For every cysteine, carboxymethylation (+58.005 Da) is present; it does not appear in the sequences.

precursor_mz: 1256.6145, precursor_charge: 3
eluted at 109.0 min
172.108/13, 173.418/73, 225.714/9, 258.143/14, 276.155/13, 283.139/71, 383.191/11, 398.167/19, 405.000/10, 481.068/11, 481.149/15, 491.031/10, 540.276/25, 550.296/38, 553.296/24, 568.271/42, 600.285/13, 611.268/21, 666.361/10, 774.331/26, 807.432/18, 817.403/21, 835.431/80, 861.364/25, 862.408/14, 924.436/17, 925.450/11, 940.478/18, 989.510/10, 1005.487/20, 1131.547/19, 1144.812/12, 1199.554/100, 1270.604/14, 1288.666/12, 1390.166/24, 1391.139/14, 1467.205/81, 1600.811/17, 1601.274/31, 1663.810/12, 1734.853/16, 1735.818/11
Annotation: y10 at 1199.554; y30 2+ at 1467.205; b9 at 835.431; int PGQ at 283.139; b6 at 568.271; int PGQPGL at 550.296; y6 at 774.331; y7 at 861.364; a6 at 540.276; y28 2+ at 1390.166; y5 at 611.268; y19 2+ at 1005.487; a9 at 807.432; y33 2+ at 1600.811; y11 at 1270.604; a3 at 258.143; y2 at 276.155; y10 2+ at 600.285; b4 at 383.191; b11 at 989.510
Ranked matches: {"DGIPGQPGLPGPPGPPGPP[+15.9949]GPPGLGGNFAPQLSYGYDEK": 0.10, "DGIPGQPGLPGPPGPP[+15.9949]GPPGPPGLGGNFAPQLSYGYDEK": 0.10, "DGIPGQPGLPGPP[+15.9949]GPPGPPGPPGLGGNFAPQLSYGYDEK": 0.10, "another sequence or form": 0.70}
Measured neutral mass: 3766.822 Da

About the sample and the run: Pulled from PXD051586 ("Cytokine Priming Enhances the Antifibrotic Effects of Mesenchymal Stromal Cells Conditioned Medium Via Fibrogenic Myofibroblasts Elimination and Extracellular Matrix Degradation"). Biological source: Homo sapiens. The sample: strain: adipose-derived mesenchymal stromal cells; material: conditioned medium; treatment: none (resting); extract: proteins retained on 3 kDa filter. Proteins were proteolysed with trypsin. Instrument for these spectra: Orbitrap Fusion.